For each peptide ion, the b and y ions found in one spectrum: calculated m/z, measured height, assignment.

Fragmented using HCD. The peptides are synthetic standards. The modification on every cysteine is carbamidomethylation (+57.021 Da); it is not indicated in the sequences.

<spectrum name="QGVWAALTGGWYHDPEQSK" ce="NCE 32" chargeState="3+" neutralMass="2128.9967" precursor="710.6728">
<productMz>147.113 186.087 234.145 285.156 362.203 420.696 471.235 491.246 502.228 542.272 588.299 613.309 623.778 652.289 702.813 703.326 759.355 794.873 820.386 830.392 840.385 923.431 1003.448 1189.527 1246.549 1303.570 1404.618</productMz>
<relInt>12 32 21 56 13 9 2 2 7 4 100 1 5 20 32 50 24 42 1 37 27 24 20 6 5 13 10</relInt>
<ion>"y1" "b2" "y2" "b3" "y3" "y7++" "b4" "y4" "y8++" "b5" "y5" "b6" "y10++" "y11++" "y12++" "y6" "y13++" "y14++" "b15++" "y15++" "y7" "y16++" "y8" "y9" "y10" "y11" "y12"</ion>
</spectrum>

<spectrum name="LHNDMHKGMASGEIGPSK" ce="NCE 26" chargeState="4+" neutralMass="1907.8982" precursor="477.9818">
<productMz>147.113 166.102 194.613 234.145 251.150 331.198 365.193 388.219 408.187 427.194 438.711 470.208 477.236 480.220 501.303 532.742 568.260 599.279 611.261 611.776 630.346 640.287 687.367 704.808 748.320 774.399 789.861</productMz>
<relInt>8 3 7 6 34 25 3 100 2 3 1 16 7 10 46 4 10 3 2 9 6 20 9 81 4 4 2</relInt>
<ion>"y1" "y3++" "y4++" "y2" "b2" "y3" "b3" "y4" "b11+++" "b12+++" "b7++" "b13+++" "y14+++" "b4" "y5" "b9++" "b10++" "y17+++" "b5" "b11++" "y6" "b12++" "y7" "b13++" "b6" "y8" "b15++"</ion>
</spectrum>

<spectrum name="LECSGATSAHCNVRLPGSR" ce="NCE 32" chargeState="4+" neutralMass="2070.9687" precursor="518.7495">
<productMz>175.119 243.134 399.209 403.165 416.225 422.888 451.898 485.581 509.260 528.267 529.780 557.278 598.309 610.621 633.828 677.344 727.868 763.386 791.897 835.413</productMz>
<relInt>13 32 13 6 12 5 10 26 24 34 23 51 42 39 31 78 100 27 85 48</relInt>
<ion>"y1" "b2" "y10+++" "b3" "y4" "y11+++" "y12+++" "y13+++" "y14+++" "y15+++" "y9++" "y16+++" "y10++" "y17+++" "y11++" "y12++" "y13++" "y14++" "y15++" "y16++"</ion>
</spectrum>

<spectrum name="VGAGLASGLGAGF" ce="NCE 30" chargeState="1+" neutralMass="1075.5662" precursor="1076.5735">
<productMz>166.086 223.108 228.134 285.156 294.145 351.166 398.240 464.250 469.277 521.272 556.309 608.304 613.330 679.341 726.414 783.436 849.446 854.473</productMz>
<relInt>35 43 32 57 28 55 81 41 68 36 65 96 100 38 71 48 25 41</relInt>
<ion>"y1" "y2" "b3" "b4" "y3" "y4" "b5" "y5" "b6" "y6" "b7" "y7" "b8" "y8" "b9" "b10" "y10" "b11"</ion>
</spectrum>

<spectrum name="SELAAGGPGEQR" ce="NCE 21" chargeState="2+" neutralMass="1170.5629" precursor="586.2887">
<productMz>217.082 303.178 330.166 386.191 401.203 421.709 472.240 478.251 529.262 586.294 643.316 700.337 771.374 842.411 869.400 955.496</productMz>
<relInt>14 3 21 1 19 2 18 21 6 100 16 50 33 21 2 6</relInt>
<ion>"b2" "y2" "b3" "y8++" "b4" "y9++" "b5" "y10++" "b6" "y5" "y6" "y7" "y8" "y9" "b10" "y10"</ion>
</spectrum>

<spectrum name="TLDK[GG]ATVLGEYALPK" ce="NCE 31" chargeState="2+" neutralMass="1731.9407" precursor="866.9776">
<productMz>147.113 215.139 244.166 330.166 357.250 428.287 571.806 572.304 591.350 643.341 702.398 720.393 744.389 745.398 759.912 777.414 816.454 843.457 890.498 956.541 989.567 1090.614 1142.605 1161.651 1376.706 1403.789 1489.790 1518.816</productMz>
<relInt>9 11 100 9 17 9 2 17 10 22 11 6 13 2 15 50 3 13 59 10 29 71 7 60 5 5 8 8</relInt>
<ion>"y1" "b2" "y2" "b3" "y3" "y4" "b10++" "b4" "y5" "b5" "y12++" "y6" "b6" "b13++" "y13++" "y7" "y14++" "b7" "y8" "b8" "y9" "y10" "b10" "y11" "b12" "y12" "b13" "y13"</ion>
</spectrum>

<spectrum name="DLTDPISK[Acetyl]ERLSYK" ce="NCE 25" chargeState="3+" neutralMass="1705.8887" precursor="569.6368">
<productMz>229.118 330.166 445.193 526.790 583.332 631.859 689.372 739.896 1052.573</productMz>
<relInt>14 3 2 2 2 60 28 100 2</relInt>
<ion>"b2" "b3" "b4" "y8++" "y9++" "y10++" "y11++" "y12++" "y8"</ion>
</spectrum>

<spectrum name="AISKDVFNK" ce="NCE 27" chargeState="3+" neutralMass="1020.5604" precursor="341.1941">
<productMz>147.113 185.128 261.156 375.711 408.224 419.227 475.769 507.293 515.282 614.351 622.320 750.414 837.446</productMz>
<relInt>16 12 27 22 33 91 17 19 4 2 100 12 19</relInt>
<ion>"y1" "b2" "y2" "y6++" "y3" "y7++" "y8++" "y4" "b5" "b6" "y5" "y6" "y7"</ion>
</spectrum>

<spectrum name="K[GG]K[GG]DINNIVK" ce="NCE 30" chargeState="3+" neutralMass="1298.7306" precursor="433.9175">
<productMz>147.113 237.158 243.145 246.181 294.179 300.659 350.721 357.201 359.265 414.222 471.244 473.308 485.283 529.304 587.351 600.310 700.435 713.394 815.462 827.437 941.480 1054.564 1057.600</productMz>
<relInt>57 2 3 62 1 6 3 7 24 11 12 46 18 4 100 30 21 14 28 14 9 1 2</relInt>
<ion>"y1" "y4++" "b2++" "y2" "y5++" "b3++" "y6++" "b4++" "y3" "b5++" "b6++" "y4" "b2" "y8++" "y5" "b3" "y6" "b4" "y7" "b5" "b6" "b7" "y8"</ion>
</spectrum>

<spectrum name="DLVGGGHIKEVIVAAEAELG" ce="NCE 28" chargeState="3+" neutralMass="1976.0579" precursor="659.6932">
<productMz>189.123 229.118 318.166 328.187 385.208 389.203 439.248 503.769 553.304 609.846 659.380 694.898 730.417 749.394 794.938 830.457 872.472 894.978 1006.532 1105.600 1218.684 1317.753 1388.790</productMz>
<relInt>81 34 2 12 3 2 2 2 7 10 47 35 51 4 100 92 2 88 3 4 6 6 2</relInt>
<ion>"y2" "b2" "y3" "b3" "b4" "y4" "b9++" "b10++" "b11++" "b12++" "b13++" "b14++" "b15++" "b8" "b16++" "b17++" "y9" "b18++" "b10" "b11" "b12" "b13" "b14"</ion>
</spectrum>